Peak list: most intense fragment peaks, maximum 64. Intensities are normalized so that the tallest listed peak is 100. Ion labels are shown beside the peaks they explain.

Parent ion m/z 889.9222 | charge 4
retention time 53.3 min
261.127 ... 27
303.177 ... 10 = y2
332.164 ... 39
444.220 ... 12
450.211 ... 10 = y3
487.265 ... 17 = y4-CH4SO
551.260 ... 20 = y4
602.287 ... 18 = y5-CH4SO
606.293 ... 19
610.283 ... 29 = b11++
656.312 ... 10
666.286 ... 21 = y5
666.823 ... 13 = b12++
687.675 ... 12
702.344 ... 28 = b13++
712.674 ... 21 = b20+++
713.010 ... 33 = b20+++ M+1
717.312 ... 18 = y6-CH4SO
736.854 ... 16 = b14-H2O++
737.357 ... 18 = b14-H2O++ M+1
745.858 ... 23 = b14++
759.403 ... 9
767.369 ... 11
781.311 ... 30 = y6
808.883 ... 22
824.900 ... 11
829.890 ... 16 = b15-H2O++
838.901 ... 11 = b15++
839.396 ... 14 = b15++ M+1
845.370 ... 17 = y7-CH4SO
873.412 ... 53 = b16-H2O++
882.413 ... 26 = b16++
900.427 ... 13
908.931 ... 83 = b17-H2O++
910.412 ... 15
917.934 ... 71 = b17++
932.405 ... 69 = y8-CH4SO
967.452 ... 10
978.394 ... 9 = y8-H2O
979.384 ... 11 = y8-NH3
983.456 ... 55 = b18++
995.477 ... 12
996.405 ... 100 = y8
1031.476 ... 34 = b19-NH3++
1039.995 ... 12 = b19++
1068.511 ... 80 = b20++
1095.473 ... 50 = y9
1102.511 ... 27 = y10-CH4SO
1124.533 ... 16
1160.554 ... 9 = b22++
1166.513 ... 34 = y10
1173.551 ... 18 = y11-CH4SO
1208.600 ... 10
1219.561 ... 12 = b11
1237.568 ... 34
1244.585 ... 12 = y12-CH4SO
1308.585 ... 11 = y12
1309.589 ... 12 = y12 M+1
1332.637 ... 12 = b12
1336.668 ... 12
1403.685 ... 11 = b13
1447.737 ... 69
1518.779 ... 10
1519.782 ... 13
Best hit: AAFEHAQAHQQLASWSAMLGLAAAVSQDDTM(ox)QR (99%)
PTMs: oxidation on M31
Calculated monoisotopic mass: 3555.6623 Da
Error: -0.7 ppm
Matched intensity: 76%
Backbone bonds with an ion: 20 of 32
Measured neutral mass: 3555.660 Da
Residues the ladder does not order: A1-Q11, S26-Q27, Q32-R33

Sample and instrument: Protease: trypsin. Measured on Q Exactive.